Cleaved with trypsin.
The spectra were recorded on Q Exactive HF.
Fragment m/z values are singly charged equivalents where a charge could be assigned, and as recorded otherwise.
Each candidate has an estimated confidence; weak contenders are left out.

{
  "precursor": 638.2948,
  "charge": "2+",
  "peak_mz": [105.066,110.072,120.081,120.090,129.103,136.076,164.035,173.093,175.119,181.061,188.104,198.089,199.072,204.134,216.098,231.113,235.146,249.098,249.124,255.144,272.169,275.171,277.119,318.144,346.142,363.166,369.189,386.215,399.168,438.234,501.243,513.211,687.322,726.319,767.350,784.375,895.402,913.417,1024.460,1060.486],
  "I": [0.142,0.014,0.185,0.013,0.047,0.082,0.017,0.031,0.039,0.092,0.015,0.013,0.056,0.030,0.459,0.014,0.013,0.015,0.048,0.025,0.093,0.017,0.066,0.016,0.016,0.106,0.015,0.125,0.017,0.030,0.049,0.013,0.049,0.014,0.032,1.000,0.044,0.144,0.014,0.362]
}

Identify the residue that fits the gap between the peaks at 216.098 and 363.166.
With a residue mass of 147.068, phenylalanine (F) matches the gap of 147.068.

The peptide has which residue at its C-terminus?
Arginine [R].

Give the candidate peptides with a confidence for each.
SQFEPWDNPR (high, 90%)

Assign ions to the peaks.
[(120.081, "Imm-F"), (175.119, "y1"), (188.104, "a2"), (198.089, "b2-18"), (199.072, "b2-17"), (216.098, "b2"), (249.124, "int(FE-28)"), (255.144, "y2-17"), (272.169, "y2"), (277.119, "int(FE)"), (346.142, "b3-17"), (363.166, "b3"), (369.189, "y3-17"), (386.215, "y3"), (399.168, "int(PWD)"), (501.243, "y4"), (513.211, "int(PWDN)"), (687.322, "y5"), (767.350, "y6-17"), (784.375, "y6"), (895.402, "y7-18"), (913.417, "y7"), (1060.486, "y8")]

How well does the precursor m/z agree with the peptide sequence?
Theory gives m/z 638.2913; the error is then +5.5 ppm.

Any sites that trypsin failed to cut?
None.

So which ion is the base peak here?
Ion: y6. m/z: 784.375. Corresponds to the last 6 residues (PWDNPR), charge 1+.

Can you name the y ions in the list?
y1, y2, y3, y4, y5, y6, y7 and y8.